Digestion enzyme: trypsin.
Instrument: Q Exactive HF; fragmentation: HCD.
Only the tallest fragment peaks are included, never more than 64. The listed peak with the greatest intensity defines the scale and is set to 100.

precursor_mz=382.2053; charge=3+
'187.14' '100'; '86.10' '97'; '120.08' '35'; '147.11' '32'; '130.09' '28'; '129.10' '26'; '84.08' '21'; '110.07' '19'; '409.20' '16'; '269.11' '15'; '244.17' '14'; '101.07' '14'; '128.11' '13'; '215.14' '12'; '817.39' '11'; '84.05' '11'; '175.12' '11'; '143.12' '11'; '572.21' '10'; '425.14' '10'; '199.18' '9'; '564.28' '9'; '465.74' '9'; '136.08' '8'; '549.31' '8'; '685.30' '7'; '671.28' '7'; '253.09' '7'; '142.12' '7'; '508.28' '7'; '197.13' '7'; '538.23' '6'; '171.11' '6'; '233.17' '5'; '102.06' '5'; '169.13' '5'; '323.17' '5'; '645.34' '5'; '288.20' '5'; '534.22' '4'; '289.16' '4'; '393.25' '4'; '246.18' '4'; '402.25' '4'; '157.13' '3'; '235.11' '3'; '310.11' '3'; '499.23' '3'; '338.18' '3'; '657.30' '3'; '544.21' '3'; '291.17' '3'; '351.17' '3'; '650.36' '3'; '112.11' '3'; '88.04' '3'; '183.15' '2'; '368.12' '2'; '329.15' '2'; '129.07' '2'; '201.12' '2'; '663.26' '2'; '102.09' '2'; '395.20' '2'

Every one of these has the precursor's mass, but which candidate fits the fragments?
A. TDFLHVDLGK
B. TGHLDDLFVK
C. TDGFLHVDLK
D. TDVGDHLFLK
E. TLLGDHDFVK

TLLGDHDFVK, option E.

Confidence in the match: 99%
Explained peaks:
ion	m/z
Imm-K-NH3	84.08
Imm-L/I	86.10
Imm-D	88.04
Imm-H	110.07
Imm-F	120.08
y1-H2O	129.10
y1-NH3	130.09
int(LG-CO)	143.12
y1	147.11
int(LG)	171.11
a2	187.14
y3++	197.13
b2	215.14
y2	246.18
int(DH)	253.09
int(GDH)	310.11
y5++	323.17
int(DHD)	368.12
y3	393.25
y7++	409.20
int(GDHD)	425.14
y8++	465.74
int(HDFV)	499.23
y4	508.28
y5	645.34
y7	817.39